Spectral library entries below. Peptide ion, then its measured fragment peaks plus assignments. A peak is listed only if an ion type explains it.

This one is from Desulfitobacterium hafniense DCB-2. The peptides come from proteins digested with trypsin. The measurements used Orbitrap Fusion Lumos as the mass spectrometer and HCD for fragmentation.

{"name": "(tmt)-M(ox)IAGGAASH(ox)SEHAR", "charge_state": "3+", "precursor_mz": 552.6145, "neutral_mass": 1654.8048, "mz": [110.072, 175.121, 209.105, 230.172, 246.158, 336.133, 354.144, 366.192, 367.674, 377.209, 383.218, 426.295, 490.294, 497.333, 512.263, 554.355, 561.332, 582.269, 599.295, 611.377, 675.375, 682.414, 718.418, 734.339, 746.413, 752.349, 753.452, 817.451, 818.454, 839.383, 840.483, 904.481], "abundance": [45, 29, 5, 9, 14, 5, 10, 5, 11, 15, 26, 12, 15, 10, 18, 11, 11, 15, 100, 35, 48, 45, 7, 29, 37, 5, 28, 7, 8, 5, 9, 5], "assignment": ["imm(H)", "y(1)", "int HA", "cleaved tag", "y(2)", "int SEH-H2O", "int SEH", "y(3)-NH3", "y(6)-H2O++", "b(1)", "y(3)", "b(2)-CH4SO", "b(2)", "b(3)-CH4SO", "y(4)", "b(4)-CH4SO", "b(3)", "y(5)-NH3", "y(5)", "b(5)-CH4SO", "b(5)", "b(6)-CH4SO", "a(6)", "y(6)-H2O", "b(6)", "y(6)", "b(7)-CH4SO", "b(7)", "b(7) iso1", "y(7)", "b(8)-CH4SO", "b(8)"]}
Confidence: 0.90

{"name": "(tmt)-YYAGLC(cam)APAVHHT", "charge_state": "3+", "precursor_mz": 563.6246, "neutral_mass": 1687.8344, "mz": [110.072, 133.044, 136.077, 141.104, 169.099, 204.082, 209.142, 230.172, 232.077, 237.137, 239.116, 240.137, 247.133, 257.127, 268.168, 275.128, 308.175, 322.172, 331.178, 365.242, 374.197, 376.177, 393.238, 394.187, 405.228, 475.246, 493.256, 528.307, 542.288, 546.284, 556.303, 599.346, 627.340, 643.337, 656.367, 661.348, 684.362, 732.385, 769.452, 797.447, 892.417, 929.483, 957.479], "abundance": [28, 28, 3, 6, 9, 7, 3, 12, 2, 3, 14, 9, 5, 22, 4, 19, 5, 4, 5, 6, 3, 5, 20, 14, 16, 2, 4, 6, 8, 2, 26, 4, 28, 3, 3, 19, 100, 4, 17, 31, 2, 4, 8], "assignment": ["imm(H)", "imm(C(cam))", "imm(Y)", "int AP-CO", "int AP", "int C(cam)A-CO", "int VH-CO", "cleaved tag", "int C(cam)A", "int VH", "y(2)-H2O", "int APA", "y(4)++", "y(2)", "int PAV", "int HH", "int AVH", "y(6)-H2O++", "y(6)++", "a(1)", "int VHH", "y(3)-H2O", "b(1)", "y(3)", "int PAVH", "y(4)-H2O", "y(4)", "a(2)", "int PAVHH", "y(5)-H2O", "b(2)", "a(3)", "b(3)", "y(6)-H2O", "a(4)", "y(6)", "b(4)", "y(7)", "a(5)", "b(5)", "y(8)", "a(6)", "b(6)"]}
Confidence: 0.99

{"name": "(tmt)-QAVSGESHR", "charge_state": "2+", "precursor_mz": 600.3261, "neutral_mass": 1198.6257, "mz": [110.072, 112.088, 175.121, 230.172, 330.236, 358.233, 399.214, 401.275, 429.271, 528.340, 672.313, 771.382, 773.443, 801.439, 842.418, 888.469], "abundance": [36, 12, 100, 64, 25, 43, 40, 22, 43, 42, 17, 33, 27, 28, 37, 31], "assignment": ["imm(H)", "imm(R-NH3)", "y(1)", "cleaved tag", "a(1)", "b(1)", "y(3)", "a(2)", "b(2)", "b(3)", "y(6)", "y(7)", "a(6)", "b(6)", "y(8)", "b(7)"]}
Confidence: 0.99

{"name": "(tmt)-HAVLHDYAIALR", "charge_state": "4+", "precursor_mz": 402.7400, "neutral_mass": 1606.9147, "mz": [110.072, 136.077, 157.135, 158.094, 175.121, 184.120, 185.130, 223.157, 230.172, 251.153, 253.096, 256.168, 263.167, 269.174, 271.179, 288.206, 301.510, 339.238, 342.217, 359.243, 366.181, 367.233, 394.246, 410.276, 438.271, 451.760, 472.328, 509.345, 533.292, 537.340, 543.366, 622.429, 650.424, 706.429, 821.458], "abundance": [100, 67, 31, 17, 52, 8, 18, 10, 25, 13, 43, 5, 7, 8, 17, 20, 9, 9, 8, 66, 17, 36, 15, 4, 54, 64, 31, 9, 4, 83, 20, 6, 70, 5, 6], "assignment": ["imm(H)", "imm(Y)", "int AI-CO", "y(1)-NH3", "y(1)", "b(1)++", "int AI", "int LH-CO", "cleaved tag", "int LH", "int HD", "int AIA", "b(5)+++", "b(3)++", "y(2)-NH3", "y(2)", "b(6)+++", "a(1)", "y(3)-NH3", "y(3)", "int LHD", "b(1)", "b(5)++", "a(2)", "b(2)", "b(6)++", "y(4)", "a(3)", "b(7)++", "b(3)", "y(5)", "a(4)", "b(4)", "y(6)", "y(7)"]}
Confidence: 0.99